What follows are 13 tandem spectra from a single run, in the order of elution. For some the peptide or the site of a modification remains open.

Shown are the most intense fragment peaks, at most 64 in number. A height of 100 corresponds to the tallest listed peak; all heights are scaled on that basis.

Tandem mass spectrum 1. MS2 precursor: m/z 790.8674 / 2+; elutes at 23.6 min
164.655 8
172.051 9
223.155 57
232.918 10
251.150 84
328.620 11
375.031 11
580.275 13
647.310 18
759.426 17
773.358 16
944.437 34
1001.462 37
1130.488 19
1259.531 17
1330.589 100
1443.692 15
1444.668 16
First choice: HLAEEGPAEGSGEAAR
Est. probability: 90%
Next best: none
PTMs: none
Intensity explained: 80%
Interpreted peaks: y7 at 647.310 | y10 +PAE at 944.437 | y11 +G at 1001.462 | y12 +E at 1130.488 | y13 +E at 1259.531 | y14 +A at 1330.589 | y15 +L at 1443.692 | b2 +HL at 251.150 | b5 +AEE at 580.275 | a2 at 223.155

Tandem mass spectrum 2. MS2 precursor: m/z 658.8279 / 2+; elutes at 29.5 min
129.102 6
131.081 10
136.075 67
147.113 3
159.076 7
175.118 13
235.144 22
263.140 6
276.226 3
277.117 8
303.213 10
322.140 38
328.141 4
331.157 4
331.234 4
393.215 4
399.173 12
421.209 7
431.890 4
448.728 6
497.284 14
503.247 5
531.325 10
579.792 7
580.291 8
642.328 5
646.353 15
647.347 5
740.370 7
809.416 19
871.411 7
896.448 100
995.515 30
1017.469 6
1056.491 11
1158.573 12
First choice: SAYVSYDVQ[+0.9840]KR
Est. probability: 98%
Next best: none
PTMs: deamidation on Q9
Intensity explained: 78%
Interpreted peaks: y1 +R at 175.118 | y2 +K at 303.213 | y4 +VQ[+0.9840] at 531.325 | y5 +D at 646.353 | y6 +Y at 809.416 | y7 +S at 896.448 | y7^2 at 448.728 | y8 +V at 995.515 | y9 +Y at 1158.573 | y9^2 at 579.792 | b2 +SA at 159.076 | b3 +Y at 322.140 | b4 +V at 421.209 | a2 at 131.081 | a4 at 393.215 | internal YV-CO at 235.144 | internal YV at 263.140 | Y immonium at 136.075 | y9^2 M+1 at 580.291

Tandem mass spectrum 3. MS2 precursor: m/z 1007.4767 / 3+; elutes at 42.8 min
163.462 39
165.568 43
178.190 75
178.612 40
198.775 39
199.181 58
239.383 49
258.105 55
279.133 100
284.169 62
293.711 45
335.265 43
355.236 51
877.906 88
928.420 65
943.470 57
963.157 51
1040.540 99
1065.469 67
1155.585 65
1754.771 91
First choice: ILQEYQVQYTPQGDSDN[+0.9840]GKENQTVHK
Est. probability: 60%
Next best: anything else (confidence 40%)
Interpreted peaks: y2 +HK at 284.169 | y9 at 1040.540 | y10 +N[+0.9840] at 1155.585 | y16 at 1754.771 | y16^2 at 877.906 | y17^2 +T at 928.420 | b3 +ILQ at 355.236 | y19-NH3^2 at 1065.469 | a2 at 199.181 | internal QE at 258.105

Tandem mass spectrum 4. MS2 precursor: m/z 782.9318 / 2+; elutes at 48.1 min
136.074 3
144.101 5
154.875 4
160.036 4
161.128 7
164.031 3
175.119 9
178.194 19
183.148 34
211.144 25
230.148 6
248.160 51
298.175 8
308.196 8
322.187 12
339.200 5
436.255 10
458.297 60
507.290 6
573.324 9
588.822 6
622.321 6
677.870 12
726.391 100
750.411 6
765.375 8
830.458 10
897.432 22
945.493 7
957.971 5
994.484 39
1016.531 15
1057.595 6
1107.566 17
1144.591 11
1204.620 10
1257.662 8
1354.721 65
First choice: unknown

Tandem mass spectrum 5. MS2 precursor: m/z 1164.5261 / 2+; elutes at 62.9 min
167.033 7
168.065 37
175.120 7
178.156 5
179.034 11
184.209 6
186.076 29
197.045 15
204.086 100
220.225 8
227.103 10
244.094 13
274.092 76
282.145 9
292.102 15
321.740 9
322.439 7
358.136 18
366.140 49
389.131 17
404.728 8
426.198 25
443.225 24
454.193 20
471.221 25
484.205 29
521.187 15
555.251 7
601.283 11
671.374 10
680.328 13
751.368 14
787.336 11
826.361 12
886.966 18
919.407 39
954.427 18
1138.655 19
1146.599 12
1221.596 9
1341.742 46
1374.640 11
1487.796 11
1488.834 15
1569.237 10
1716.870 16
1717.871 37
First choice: AGDNIPEEQPVASTPTTVSDGEN
Est. probability: 90%
Next best: none
PTMs: none
Intensity explained: 22%
Interpreted peaks: y5 at 521.187 | y9 at 919.407 | y14 at 1374.640 | b3 +AGD at 244.094 | b4 +N at 358.136 | b5 +I at 471.221 | b8 +PEE at 826.361 | b9 +Q at 954.427 | b12 +PVA at 1221.596 | b5-NH3 at 454.193 | a5 at 443.225

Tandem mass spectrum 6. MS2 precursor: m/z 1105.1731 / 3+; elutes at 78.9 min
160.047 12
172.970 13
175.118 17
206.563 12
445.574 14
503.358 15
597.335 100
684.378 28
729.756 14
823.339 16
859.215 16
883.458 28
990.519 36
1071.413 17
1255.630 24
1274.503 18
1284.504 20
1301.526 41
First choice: VPPDGESMEEETPGSSVESLDASVQASPPQQK picked at isotope +1
Est. probability: 60%
Next best: anything else (confidence 40%)
Interpreted peaks: y5 at 597.335 | y6 +S at 684.378 | y8 +QA at 883.458 | y12 at 1255.630 | b10 at 1071.413 | b12 +ET at 1301.526

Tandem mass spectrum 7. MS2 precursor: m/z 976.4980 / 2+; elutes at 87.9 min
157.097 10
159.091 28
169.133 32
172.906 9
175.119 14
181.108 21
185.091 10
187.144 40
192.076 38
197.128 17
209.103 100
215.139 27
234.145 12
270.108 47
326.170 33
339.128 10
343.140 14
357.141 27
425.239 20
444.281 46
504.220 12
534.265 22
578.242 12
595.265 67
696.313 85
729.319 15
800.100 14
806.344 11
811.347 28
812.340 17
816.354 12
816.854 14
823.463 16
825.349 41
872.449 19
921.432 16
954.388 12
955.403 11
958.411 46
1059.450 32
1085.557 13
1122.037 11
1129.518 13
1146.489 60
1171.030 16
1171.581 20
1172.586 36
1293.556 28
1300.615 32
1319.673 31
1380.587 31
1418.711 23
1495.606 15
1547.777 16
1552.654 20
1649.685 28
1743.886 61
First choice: AHPVEVFSFDLHEPLSK
Est. probability: 99%
Next best: none
PTMs: none
Intensity explained: 32%
Interpreted peaks: y2 +SK at 234.145 | y4 +PL at 444.281 | y7 +LHE at 823.463 | y9 +FD at 1085.557 | y10 +S at 1172.586 | y11 +F at 1319.673 | y12 +V at 1418.711 | y13 +E at 1547.777 | y15 +PV at 1743.886 | y15^2 at 872.449 | b2 +AH at 209.103 | b5 +PVE at 534.265 | b10 at 1129.518 | a2 at 181.108 | internal PVE at 326.170 | internal PVEV at 425.239

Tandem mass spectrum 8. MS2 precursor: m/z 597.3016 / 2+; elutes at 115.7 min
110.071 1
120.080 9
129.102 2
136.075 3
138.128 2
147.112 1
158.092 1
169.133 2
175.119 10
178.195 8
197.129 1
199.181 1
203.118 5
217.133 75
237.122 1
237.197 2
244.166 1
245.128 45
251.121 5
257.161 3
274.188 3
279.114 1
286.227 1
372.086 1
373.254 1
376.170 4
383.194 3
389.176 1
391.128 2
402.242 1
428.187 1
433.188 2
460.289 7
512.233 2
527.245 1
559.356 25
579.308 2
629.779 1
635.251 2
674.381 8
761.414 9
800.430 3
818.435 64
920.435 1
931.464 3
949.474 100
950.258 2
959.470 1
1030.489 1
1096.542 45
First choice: PFMGSDVSVVR
Est. probability: 99%
Next best: none
PTMs: none
Intensity explained: 89%
Interpreted peaks: y1 +R at 175.119 | y2 +V at 274.188 | y3 +V at 373.254 | y4 +S at 460.289 | y5 +V at 559.356 | y6 +D at 674.381 | y7 +S at 761.414 | y8 +G at 818.435 | y9 +M at 949.474 | y10 +F at 1096.542 | b2 +PF at 245.128 | b3 +M at 376.170 | b4 +G at 433.188 | b6 +SD at 635.251 | y1-NH3 at 158.092 | y2-NH3 at 257.161 | y8-H2O at 800.430 | y9-H2O at 931.464 | a2 at 217.133 | internal FM-CO at 251.121 | internal FM at 279.114 | internal MGSD at 391.128 | F immonium at 120.080

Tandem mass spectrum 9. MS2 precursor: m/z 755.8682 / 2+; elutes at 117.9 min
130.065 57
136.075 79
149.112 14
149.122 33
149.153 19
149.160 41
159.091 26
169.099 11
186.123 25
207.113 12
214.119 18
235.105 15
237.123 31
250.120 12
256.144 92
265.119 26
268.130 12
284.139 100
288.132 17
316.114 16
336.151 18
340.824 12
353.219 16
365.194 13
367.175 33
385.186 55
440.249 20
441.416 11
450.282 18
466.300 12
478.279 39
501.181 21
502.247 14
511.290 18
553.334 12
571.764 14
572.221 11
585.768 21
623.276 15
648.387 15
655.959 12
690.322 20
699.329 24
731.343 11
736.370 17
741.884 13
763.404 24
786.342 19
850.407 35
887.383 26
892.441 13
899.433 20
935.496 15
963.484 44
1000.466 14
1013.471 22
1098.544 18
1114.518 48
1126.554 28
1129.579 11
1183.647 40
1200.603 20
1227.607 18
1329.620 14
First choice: not identified

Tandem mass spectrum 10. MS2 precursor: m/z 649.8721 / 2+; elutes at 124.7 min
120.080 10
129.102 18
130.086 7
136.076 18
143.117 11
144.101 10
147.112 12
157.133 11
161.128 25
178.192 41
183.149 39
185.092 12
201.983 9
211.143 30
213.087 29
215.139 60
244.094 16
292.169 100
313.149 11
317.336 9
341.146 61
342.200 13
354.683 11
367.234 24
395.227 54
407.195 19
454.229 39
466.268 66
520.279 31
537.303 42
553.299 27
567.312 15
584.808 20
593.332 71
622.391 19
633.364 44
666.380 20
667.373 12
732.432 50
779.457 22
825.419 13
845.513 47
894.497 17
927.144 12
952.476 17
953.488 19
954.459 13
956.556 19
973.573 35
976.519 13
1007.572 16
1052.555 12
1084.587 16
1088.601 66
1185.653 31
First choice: no reliable match

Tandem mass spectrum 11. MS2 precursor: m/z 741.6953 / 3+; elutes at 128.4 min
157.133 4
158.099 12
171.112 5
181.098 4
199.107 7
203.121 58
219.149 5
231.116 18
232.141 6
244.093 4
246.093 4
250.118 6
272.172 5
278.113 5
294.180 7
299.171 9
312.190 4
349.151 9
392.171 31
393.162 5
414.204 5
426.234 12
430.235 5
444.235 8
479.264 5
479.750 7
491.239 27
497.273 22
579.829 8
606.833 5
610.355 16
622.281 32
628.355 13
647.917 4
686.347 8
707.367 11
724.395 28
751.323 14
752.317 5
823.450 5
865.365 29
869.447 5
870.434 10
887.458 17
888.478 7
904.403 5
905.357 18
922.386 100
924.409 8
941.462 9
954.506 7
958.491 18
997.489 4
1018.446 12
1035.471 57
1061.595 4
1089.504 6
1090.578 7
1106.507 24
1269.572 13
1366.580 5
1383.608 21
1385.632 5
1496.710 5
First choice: not identified

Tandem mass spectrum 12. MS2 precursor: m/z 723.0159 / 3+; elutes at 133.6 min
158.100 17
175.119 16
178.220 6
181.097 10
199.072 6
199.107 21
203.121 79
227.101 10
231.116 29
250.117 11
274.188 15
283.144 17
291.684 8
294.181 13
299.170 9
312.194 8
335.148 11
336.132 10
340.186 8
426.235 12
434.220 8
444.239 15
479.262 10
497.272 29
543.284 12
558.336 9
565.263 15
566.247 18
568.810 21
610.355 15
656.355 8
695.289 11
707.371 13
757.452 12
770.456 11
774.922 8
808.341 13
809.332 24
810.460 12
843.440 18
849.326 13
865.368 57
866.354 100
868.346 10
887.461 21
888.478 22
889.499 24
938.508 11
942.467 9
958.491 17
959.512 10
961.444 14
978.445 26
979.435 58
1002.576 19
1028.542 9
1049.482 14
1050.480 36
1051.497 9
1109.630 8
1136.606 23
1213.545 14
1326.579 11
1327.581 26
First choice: unidentified

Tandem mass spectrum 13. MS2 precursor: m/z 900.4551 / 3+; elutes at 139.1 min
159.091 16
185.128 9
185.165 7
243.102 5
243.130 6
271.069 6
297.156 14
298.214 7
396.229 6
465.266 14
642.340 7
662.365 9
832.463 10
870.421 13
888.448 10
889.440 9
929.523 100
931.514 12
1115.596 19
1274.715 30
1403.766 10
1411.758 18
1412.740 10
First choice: TGSLDEALTPNTSPAQWPGITC[+57.0215]LIR picked at isotope +1
Est. probability: 90%
Next best: none
PTMs: carbamidomethylation on C22
Intensity explained: 67%
Interpreted peaks: y5 at 662.365 | y7 +GI at 832.463 | y8 +P at 929.523 | y8^2 at 465.266 | y9 +W at 1115.596 | y12 +PAQ at 1411.758 | b9 at 888.448 | b9-H2O at 870.421 | internal AL at 185.128 | internal PAQ at 297.156 | W immonium at 159.091

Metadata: Material from Homo sapiens was analysed. Digestion: trypsin. The data come from Orbitrap Fusion Lumos.